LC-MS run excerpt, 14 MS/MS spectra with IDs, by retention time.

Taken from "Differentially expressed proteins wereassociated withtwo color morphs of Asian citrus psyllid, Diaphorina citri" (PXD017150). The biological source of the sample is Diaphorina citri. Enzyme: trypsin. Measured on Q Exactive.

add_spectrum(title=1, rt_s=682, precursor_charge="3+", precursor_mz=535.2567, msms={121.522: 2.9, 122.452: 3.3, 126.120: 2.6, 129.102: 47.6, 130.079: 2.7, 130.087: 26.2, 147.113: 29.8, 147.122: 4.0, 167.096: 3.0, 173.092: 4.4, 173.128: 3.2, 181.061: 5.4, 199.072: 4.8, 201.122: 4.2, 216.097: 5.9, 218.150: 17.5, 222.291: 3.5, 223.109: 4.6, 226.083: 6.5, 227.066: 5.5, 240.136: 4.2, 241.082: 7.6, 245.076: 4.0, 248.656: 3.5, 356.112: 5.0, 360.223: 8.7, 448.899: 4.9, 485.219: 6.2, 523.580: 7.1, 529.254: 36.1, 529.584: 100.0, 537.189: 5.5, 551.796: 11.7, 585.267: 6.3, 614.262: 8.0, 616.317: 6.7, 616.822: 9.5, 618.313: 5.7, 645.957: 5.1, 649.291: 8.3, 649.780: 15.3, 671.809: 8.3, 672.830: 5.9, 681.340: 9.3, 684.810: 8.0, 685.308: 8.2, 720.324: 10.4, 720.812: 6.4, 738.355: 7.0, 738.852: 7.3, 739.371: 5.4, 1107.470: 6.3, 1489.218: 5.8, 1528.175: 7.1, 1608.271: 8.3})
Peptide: QDEEERKAEEAAAK
ID confidence: confident, 99%
Modifications: none; Order not fixed by the main ion series: D2-E3, E5-A8
Matched peaks: p-NH3+++ 529.584 | y1-H2O+ 129.102 | p-H2O+++ 529.254 | y1+ 147.113 | y1-NH3+ 130.087 | y2+ 218.150 | b11-NH3++ 649.780 | y10++ 551.796 | b13-H2O++ 720.324 | y11++ M+1 616.822 | y4+ 360.223 | b11-H2O++ 649.291 | b12-H2O++ M+1 685.308 | b12-H2O++ 684.810 | b10-NH3++ 614.262 | y13++ M+1 738.852 | y13++ 738.355 | y11++ 616.317 | b2-H2O+ 226.083 | b13-NH3++ 720.812 | b8-NH3++ 485.219 | a2+ 216.097 | y6+ 618.313 | b2-NH3+ 227.066 | b3-NH3+ 356.112 | y2-NH3+ 201.122 | int DE 245.076

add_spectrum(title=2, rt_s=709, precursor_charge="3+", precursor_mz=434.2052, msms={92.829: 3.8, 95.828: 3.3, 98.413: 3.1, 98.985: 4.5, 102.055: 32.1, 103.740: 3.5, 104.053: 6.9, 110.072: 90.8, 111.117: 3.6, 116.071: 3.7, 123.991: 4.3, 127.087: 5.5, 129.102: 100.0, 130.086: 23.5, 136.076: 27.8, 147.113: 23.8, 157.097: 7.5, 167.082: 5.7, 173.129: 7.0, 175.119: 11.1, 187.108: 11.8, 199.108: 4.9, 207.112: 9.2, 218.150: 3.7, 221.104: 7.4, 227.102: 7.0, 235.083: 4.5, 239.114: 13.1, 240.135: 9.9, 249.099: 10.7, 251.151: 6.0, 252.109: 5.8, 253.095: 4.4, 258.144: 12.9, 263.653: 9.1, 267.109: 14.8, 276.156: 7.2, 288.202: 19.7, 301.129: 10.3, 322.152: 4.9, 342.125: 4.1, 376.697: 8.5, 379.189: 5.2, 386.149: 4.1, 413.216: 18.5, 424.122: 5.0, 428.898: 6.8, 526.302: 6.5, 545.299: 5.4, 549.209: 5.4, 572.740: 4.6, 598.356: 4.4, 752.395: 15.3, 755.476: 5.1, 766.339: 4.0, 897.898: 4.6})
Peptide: M(ox)THYPEIHEK
ID confidence: confident, 98%
Modifications: oxidation on M1; Order not fixed by the main ion series: M1-H3, P5-E6
Matched peaks: y1-H2O+ 129.102 | H immonium 110.072 | E immonium 102.055 | Y immonium 136.076 | y1+ 147.113 | y1-NH3+ 130.086 | y3+ 413.216 | y6+ 752.395 | int HE 267.109 | int TH 239.114 | y2-H2O+ 258.144 | int HE-H2O 249.099 | int HY 301.129 | y3++ 207.112 | y4++ 263.653 | y6++ 376.697 | int TH-H2O 221.104 | y2+ 276.156 | int PE 227.102 | M immonium 104.053 | y4+ 526.302 | int IH 251.151 | b4+ 549.209 | b3-CH4SO+ 322.152 | int PE-CO 199.108 | b3+ 386.149

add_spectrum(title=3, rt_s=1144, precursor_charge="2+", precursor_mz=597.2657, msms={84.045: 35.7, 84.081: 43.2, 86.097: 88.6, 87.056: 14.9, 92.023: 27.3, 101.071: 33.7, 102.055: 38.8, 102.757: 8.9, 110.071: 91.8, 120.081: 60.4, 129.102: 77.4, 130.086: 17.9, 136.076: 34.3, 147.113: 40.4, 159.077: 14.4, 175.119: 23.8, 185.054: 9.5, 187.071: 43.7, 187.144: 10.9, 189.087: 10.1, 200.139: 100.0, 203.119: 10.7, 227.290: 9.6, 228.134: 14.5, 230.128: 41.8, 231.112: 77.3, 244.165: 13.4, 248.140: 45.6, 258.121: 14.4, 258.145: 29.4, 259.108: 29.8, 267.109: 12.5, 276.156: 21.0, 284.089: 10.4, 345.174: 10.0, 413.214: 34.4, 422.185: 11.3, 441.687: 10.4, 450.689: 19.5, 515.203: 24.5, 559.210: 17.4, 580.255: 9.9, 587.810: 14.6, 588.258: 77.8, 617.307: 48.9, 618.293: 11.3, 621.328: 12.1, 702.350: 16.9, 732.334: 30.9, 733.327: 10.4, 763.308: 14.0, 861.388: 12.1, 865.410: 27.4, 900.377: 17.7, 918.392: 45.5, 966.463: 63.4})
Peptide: QFGEDGFHEK
ID confidence: confident, 99%
Modifications: none; Order not fixed by the main ion series: Q1-G3, G6-F7
Matched peaks: H immonium 110.071 | p-H2O++ 588.258 | y1-H2O+ 129.102 | F immonium 120.081 | y5+ 617.307 | a2+ 248.140 | b8+ 918.392 | int GE 187.071 | K-NH3 immonium 84.081 | y1+ 147.113 | E immonium 102.055 | E-H2O immonium 84.045 | y3+ 413.214 | a1+ 101.071 | y6+ 732.334 | b2-NH3+ 259.108 | y2-H2O+ 258.145 | b9-H2O++ 515.203 | y2+ 276.156 | b8-H2O++ 450.689 | y1-NH3+ 130.086 | b8-H2O+ 900.377 | b5-H2O+ 559.210 | b2-H2O+ 258.121 | int GE-CO 159.077 | b7-H2O+ 763.308 | int HE 267.109 | y7+ 861.388 | y7-H2O++ 422.185

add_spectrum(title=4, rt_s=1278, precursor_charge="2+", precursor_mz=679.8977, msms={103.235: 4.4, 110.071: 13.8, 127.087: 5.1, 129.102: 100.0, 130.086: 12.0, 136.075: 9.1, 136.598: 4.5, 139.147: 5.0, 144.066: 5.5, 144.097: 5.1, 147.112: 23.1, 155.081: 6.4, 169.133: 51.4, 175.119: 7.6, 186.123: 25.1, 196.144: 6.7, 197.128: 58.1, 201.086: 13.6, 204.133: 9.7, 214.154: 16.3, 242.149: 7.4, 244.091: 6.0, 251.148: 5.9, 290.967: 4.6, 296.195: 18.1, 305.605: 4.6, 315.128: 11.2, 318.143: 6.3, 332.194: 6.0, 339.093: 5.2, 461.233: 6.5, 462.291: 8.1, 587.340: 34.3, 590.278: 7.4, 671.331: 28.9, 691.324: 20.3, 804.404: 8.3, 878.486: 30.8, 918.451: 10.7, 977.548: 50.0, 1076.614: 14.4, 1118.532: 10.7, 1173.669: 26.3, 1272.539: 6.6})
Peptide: GKPVVSETVTTIK
ID confidence: confident, 99%
Modifications: none; Order not fixed by the main ion series: G1-K2, S6-V9, T10-I12
Matched peaks: y1-H2O+ 129.102 | y9+ 977.548 | y11++ 587.340 | y8+ 878.486 | y11+ 1173.669 | b2+ 186.123 | y1+ 147.112 | int PVV 296.195 | y10+ 1076.614 | y1-NH3+ 130.086 | y4+ 462.291
Looks chimeric with: QLAENITEEQGK (2+), giving y2+ 204.133 | b2+ 242.149 | y3+ 332.194 | y4+ 461.233 | y5+ 590.278 | y6+ 691.324 | y7+ 804.404 | y8+ 918.451 | y10+ 1118.532

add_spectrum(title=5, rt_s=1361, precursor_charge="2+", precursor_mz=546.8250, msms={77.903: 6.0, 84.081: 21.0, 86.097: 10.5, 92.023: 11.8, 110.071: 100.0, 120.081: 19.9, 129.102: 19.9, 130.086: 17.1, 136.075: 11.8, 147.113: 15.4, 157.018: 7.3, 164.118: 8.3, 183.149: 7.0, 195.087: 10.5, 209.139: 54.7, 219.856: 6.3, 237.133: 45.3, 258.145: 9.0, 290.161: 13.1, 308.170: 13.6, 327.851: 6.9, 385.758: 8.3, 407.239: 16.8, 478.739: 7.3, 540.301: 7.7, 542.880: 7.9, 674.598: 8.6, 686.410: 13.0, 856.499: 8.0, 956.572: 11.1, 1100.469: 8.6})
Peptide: HVAVPITVEK
ID confidence: fairly confident, 90%
Modifications: none; Order not fixed by the main ion series: H1-V2, P5-E9
Matched peaks: H immonium 110.071 | a2+ 209.139 | b2+ 237.133 | K-NH3 immonium 84.081 | y1-H2O+ 129.102 | y1-NH3+ 130.086 | b4+ 407.239 | y1+ 147.113 | b3+ 308.170 | b3-H2O+ 290.161 | y6+ 686.410 | L/I immonium 86.097 | y2-H2O+ 258.145 | y8+ 856.499 | int PITVE 540.301

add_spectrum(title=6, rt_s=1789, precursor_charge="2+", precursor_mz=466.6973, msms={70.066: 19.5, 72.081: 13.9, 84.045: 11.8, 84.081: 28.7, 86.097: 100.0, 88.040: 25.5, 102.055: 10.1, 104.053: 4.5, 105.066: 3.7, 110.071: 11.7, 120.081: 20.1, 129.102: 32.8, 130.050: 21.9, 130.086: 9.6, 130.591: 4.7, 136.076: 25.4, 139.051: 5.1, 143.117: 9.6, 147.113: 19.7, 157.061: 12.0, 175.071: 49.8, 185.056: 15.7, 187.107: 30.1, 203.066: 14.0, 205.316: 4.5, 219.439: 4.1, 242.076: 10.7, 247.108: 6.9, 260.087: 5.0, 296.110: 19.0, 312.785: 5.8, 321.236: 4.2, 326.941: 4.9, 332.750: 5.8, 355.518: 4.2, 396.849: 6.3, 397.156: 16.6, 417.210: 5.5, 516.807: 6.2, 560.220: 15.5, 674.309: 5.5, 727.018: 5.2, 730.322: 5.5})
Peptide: DSGLYTC(mmts)K
ID confidence: confident, 99%
Modifications: methylthio (MMTS) blocking on C7; Order not fixed by the main ion series: D1-S2
Matched peaks: L/I immonium 86.097 | a2+ 175.071 | y1-H2O+ 129.102 | K-NH3 immonium 84.081 | a1+ 88.040 | Y immonium 136.076 | y1+ 147.113 | y2+ 296.110 | y3+ 397.156 | b2-H2O+ 185.056 | y4+ 560.220 | b2+ 203.066 | b3-H2O+ 242.076 | y1-NH3+ 130.086 | y6+ 730.322 | b3+ 260.087

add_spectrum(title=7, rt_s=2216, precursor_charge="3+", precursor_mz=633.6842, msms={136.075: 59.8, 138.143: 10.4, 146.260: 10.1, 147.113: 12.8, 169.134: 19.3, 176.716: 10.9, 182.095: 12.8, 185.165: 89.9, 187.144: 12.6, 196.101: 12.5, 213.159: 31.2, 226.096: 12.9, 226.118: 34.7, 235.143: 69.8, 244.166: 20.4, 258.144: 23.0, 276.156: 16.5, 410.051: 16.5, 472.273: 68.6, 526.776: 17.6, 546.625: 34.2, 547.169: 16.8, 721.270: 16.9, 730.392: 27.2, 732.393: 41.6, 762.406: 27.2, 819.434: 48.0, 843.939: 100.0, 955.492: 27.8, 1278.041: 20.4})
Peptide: IVYVDRPVPQPYPVEK
ID confidence: fairly confident, 90%
Modifications: none; Order not fixed by the main ion series: I1-V2, V4-Q10, P11-Y12, P13-V14
Matched peaks: y14++ 843.939 | a2+ 185.165 | y4+ 472.273 | Y immonium 136.075 | y6+ 732.393 | int PQ 226.118 | b2+ 213.159 | y13++ 762.406 | y2-H2O+ 258.144 | y2+ 276.156 | y1+ 147.113

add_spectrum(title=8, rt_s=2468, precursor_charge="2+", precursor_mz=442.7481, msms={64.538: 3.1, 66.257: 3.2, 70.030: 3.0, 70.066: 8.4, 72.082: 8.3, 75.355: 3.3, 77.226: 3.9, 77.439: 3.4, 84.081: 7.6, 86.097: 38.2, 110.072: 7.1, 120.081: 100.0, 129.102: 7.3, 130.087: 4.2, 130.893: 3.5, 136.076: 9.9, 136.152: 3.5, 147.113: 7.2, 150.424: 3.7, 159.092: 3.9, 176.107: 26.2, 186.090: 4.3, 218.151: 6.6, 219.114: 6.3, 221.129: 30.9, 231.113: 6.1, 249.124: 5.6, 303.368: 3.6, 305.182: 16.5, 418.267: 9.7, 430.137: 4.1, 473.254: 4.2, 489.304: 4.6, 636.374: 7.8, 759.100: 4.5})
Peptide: FTFAISAK
ID confidence: confident, 99%
Modifications: none; Order not fixed by the main ion series: F1-T2
Matched peaks: F immonium 120.081 | L/I immonium 86.097 | a2+ 221.129 | y3+ 305.182 | y4+ 418.267 | y6+ 636.374 | K-NH3 immonium 84.081 | y1-H2O+ 129.102 | y1+ 147.113 | y2+ 218.151 | int FA 219.114 | b2-H2O+ 231.113 | b2+ 249.124 | y5+ 489.304 | y1-NH3+ 130.087

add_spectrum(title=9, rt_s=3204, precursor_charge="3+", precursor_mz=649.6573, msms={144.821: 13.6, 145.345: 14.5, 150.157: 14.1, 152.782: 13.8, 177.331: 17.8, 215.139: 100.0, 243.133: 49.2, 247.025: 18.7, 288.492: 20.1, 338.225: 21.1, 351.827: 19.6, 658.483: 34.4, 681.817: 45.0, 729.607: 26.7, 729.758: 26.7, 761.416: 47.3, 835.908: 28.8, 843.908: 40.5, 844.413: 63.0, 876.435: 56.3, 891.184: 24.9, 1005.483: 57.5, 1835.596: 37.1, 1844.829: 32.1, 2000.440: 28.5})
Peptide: LEQTLDELEDSLEREK
ID confidence: fairly confident, 90%
Modifications: none; Order not fixed by the main ion series: L1-E2, Q3-L5, D6-L8, S11-K16
Matched peaks: a2+ 215.139 | y14-NH3++ 844.413 | y8+ 1005.483 | y7+ 876.435 | b2+ 243.133 | y6+ 761.416 | y11++ 681.817 | y14-H2O++ 843.908

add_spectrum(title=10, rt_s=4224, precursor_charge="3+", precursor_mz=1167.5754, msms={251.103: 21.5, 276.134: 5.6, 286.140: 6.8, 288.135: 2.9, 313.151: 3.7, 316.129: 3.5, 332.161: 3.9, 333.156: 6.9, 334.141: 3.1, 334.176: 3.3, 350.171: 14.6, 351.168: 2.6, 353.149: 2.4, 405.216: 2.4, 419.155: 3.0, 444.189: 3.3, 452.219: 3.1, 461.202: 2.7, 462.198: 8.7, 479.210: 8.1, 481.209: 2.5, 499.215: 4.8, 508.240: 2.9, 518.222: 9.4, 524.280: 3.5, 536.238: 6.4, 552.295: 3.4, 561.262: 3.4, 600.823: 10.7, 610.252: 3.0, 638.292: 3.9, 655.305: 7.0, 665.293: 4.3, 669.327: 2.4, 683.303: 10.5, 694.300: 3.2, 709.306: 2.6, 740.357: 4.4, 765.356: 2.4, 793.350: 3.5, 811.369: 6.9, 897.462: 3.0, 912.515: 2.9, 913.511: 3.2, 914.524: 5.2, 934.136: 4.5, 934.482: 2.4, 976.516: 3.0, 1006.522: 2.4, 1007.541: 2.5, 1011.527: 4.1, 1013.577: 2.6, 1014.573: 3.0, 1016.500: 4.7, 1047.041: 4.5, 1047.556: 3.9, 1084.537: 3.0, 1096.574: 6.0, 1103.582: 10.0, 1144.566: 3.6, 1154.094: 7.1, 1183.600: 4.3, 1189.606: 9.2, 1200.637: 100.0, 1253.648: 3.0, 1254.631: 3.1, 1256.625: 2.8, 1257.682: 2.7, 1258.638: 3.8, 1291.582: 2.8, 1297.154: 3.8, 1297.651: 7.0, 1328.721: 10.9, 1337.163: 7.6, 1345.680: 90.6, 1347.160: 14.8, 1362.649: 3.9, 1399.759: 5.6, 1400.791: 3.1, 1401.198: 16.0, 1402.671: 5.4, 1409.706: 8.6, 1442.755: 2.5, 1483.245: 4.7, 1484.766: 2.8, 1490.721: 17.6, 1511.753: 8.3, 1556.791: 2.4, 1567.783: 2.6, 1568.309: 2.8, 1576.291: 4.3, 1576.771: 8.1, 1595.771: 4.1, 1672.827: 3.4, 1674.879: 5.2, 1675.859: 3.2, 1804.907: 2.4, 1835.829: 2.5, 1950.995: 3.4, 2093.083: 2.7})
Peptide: SYVEGFQPSQADVAAFEQFAKPPPSNLAYVSR
ID confidence: confident, 99%
Modifications: none; Order not fixed by the main ion series: S1-Y2, F16-E17, Q18-F19, P24-A28, Y29-R32
Matched peaks: y11+ 1200.637 | y25++ 1345.680 | b2+ 251.103 | y26-NH3++ 1401.198 | b3+ 350.171 | y12+ 1328.721 | y11++ 600.823 | b6+ 683.303 | y10+ 1103.582 | b5-H2O+ 518.222 | y22++ 1189.606 | int EGFQ 462.198 | y26++ 1409.706 | y28++ 1511.753 | b4+ 479.210 | y25-NH3++ 1337.163 | y21++ 1154.094 | y24++ M+1 1297.651 | a6+ 655.305 | b7+ 811.369 | int GFQ 333.156 | int VEG 286.140 | b5+ 536.238 | y20++ 1096.574 | y13+ 1399.759 | int FQ 276.134 | y15+ 1674.879 | int PSQAD 499.215 | y27++ 1483.245 | y19++ 1047.041 | y29++ 1576.291 | y11-NH3+ 1183.600 | b6-H2O+ 665.293 | y18++ 1011.527 | b3-H2O+ 332.161 | y24++ 1297.154 | int QPS 313.151 | b7-H2O+ 793.350 | int EGF-H2O 316.129 | y4+ 524.280 | y10++ 552.295 | y17+ 1950.995 | int AYV 334.176 | int EGF 334.141 | y23++ 1253.648 | a5+ 508.240 | b12-H2O+ 1291.582 | b4-H2O+ 461.202 | y19+ 2093.083 | y29-NH3++ 1567.783 | y9+ 1006.522

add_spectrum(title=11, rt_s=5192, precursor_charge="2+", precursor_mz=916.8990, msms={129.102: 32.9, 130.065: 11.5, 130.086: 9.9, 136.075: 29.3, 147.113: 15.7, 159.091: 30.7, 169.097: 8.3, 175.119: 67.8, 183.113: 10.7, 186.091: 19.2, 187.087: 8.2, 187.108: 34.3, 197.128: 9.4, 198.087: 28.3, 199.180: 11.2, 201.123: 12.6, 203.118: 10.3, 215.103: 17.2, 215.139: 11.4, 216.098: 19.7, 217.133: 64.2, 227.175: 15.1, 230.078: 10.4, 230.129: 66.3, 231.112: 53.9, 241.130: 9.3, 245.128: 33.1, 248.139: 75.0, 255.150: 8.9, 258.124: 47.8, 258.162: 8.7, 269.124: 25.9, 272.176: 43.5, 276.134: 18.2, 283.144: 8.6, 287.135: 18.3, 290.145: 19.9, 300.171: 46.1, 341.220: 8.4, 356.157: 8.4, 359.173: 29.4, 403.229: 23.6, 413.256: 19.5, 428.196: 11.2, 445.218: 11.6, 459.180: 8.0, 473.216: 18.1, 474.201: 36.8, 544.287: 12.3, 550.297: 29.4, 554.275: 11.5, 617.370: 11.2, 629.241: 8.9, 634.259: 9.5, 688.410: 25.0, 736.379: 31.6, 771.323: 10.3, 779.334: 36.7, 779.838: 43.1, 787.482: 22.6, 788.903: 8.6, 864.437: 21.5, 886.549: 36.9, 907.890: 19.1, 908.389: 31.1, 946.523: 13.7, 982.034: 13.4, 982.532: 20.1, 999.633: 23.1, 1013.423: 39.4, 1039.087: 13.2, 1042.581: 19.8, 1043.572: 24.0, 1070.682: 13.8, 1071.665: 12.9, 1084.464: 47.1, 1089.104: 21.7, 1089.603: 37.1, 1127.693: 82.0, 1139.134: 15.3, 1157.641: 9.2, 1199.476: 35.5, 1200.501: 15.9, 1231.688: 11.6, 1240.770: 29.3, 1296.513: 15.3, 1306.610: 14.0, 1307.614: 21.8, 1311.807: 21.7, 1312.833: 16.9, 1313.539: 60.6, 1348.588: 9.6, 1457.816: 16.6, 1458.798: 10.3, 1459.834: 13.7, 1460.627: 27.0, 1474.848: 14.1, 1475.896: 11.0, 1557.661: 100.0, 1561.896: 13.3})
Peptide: QFPFNDAC(mmts)QWFIDR
ID confidence: confident, 99%
Modifications: methylthio (MMTS) blocking on C8; Order not fixed by the main ion series: Q1-F2, P3-F4, N5-D6
Matched peaks: y12+ 1557.661 | a2+ 248.139 | y1+ 175.119 | y10+ 1313.539 | b2-H2O+ 258.124 | y8+ 1084.464 | y12++ M+1 779.838 | y7+ 1013.423 | int PFND 474.201 | y12++ 779.334 | y5+ 736.379 | p-NH3++ 908.389 | W immonium 159.091 | int PFN 359.173 | y4+ 550.297 | y3+ 403.229 | y6+ 864.437 | y2+ 290.145 | p-H2O++ 907.890 | b2+ 276.134 | y10-NH3+ 1296.513 | b3-NH3+ 356.157
Looks chimeric with: GGTAWVTLATNDSYALGALVVANSLKR (3+), giving b3+ 216.098 | b4+ 287.135 | b5+ 473.216 | y5+ 617.370 | y6+ 688.410 | y7+ 787.482 | y8+ 886.549 | y9+ 999.633 | y11+ 1127.693 | y12+ 1240.770 | y13+ 1311.807 | y15+ 1561.896

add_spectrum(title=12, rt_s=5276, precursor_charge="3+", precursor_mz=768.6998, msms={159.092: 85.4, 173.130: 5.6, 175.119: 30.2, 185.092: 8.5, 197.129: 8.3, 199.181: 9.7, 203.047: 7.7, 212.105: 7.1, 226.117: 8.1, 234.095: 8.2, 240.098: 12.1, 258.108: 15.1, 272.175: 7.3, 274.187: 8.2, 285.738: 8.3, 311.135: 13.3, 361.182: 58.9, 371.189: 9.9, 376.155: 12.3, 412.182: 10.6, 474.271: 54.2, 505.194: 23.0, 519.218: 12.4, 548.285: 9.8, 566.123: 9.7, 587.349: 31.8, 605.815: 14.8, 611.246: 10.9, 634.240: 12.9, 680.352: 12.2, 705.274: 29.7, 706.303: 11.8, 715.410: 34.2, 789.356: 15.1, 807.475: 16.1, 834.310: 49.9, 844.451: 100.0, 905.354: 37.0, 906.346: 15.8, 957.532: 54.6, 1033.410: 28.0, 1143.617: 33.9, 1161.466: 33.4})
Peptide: DPYEEAEAQQWIEQIIGER
ID confidence: confident, 99%
Modifications: none; Order not fixed by the main ion series: D1-Y3, G17-E18
Matched peaks: y7+ 844.451 | W immonium 159.092 | y3+ 361.182 | y8+ 957.532 | y4+ 474.271 | b7+ 834.310 | b8+ 905.354 | y6+ 715.410 | y9+ 1143.617 | b10+ 1161.466 | y5+ 587.349 | y1+ 175.119 | b6+ 705.274 | b9+ 1033.410 | b4+ 505.194 | int EQ 258.108 | b5+ 634.240 | b3+ 376.155 | int EQ-H2O 240.098 | int IEQ 371.189 | a2+ 185.092

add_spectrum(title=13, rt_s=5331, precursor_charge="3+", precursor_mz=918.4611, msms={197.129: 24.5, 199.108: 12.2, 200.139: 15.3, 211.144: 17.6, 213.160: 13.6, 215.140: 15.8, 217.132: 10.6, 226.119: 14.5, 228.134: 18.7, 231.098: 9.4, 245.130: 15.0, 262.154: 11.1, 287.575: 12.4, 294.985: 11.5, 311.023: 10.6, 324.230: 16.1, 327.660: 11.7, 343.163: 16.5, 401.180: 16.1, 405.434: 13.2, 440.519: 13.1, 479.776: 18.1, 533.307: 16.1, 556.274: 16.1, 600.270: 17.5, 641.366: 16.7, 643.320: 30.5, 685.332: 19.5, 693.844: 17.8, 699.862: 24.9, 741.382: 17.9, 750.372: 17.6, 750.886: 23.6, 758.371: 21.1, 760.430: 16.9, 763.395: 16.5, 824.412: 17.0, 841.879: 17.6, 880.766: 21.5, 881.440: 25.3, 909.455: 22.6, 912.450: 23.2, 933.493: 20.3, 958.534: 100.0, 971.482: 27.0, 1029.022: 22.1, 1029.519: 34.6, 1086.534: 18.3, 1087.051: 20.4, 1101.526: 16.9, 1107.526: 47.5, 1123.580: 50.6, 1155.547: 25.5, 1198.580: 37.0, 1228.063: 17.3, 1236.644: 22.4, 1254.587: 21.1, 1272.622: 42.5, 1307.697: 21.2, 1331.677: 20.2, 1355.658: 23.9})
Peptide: LPFSHDDRLGFLTFC(mmts)PTNLGTTVR
ID confidence: fairly confident, 90%
Modifications: methylthio (MMTS) blocking on C15; Order not fixed by the main ion series: S4-H5, D7-F11, P16-T17, N18-L19, G20-R24
Matched peaks: y9+ 958.534 | y10+ 1107.526 | y21++ 1198.580 | y18++ M+1 1029.519 | b11++ 643.320 | b12++ 699.862 | y12+ 1355.658 | p-H2O+++ 912.450 | y18++ 1029.022 | y23+++ 880.766 | y11+ 1254.587 | y19++ 1086.534 | y9++ 479.776 | b13-H2O++ 741.382 | b2+ 211.144 | y7+ 760.430 | y5+ 533.307

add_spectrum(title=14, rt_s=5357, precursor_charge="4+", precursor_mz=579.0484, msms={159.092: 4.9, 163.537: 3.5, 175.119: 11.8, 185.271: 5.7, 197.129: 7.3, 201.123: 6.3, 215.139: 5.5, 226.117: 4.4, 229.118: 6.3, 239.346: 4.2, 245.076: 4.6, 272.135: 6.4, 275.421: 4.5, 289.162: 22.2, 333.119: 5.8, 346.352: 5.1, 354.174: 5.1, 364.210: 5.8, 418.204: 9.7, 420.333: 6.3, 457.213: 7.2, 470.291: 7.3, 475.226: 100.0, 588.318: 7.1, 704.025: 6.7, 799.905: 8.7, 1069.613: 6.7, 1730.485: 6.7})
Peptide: ENKNLADEVKDLLDQIGEGGR
ID confidence: fairly confident, 90%
Modifications: none; Order not fixed by the main ion series: E1-I16
Matched peaks: y5+ 475.226 | y3+ 289.162 | y1+ 175.119 | y4+ 418.204 | y5-H2O+ 457.213 | y3-NH3+ 272.135 | int EV-CO 201.123 | int EV 229.118 | b3-H2O+ 354.174 | int DE 245.076